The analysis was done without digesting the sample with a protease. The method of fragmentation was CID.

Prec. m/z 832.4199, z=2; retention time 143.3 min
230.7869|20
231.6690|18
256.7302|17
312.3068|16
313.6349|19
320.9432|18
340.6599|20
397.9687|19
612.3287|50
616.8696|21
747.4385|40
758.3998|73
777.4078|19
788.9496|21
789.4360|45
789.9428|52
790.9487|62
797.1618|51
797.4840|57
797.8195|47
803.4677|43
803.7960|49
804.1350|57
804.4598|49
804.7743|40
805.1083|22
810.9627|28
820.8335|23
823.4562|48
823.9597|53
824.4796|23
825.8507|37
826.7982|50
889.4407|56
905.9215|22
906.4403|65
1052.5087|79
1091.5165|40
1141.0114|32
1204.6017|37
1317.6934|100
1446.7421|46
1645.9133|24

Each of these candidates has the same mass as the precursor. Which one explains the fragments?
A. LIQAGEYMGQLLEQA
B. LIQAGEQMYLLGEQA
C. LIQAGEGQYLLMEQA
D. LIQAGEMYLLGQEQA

Answer: A

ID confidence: 0.99
Annotation:
1317.6934  b12+
1052.5087  y9+
758.3998  y7+
906.4403  b8+
889.4407  y8+
612.3287  b6+
1446.7421  b13+
1091.5165  b10+
1204.6017  b11+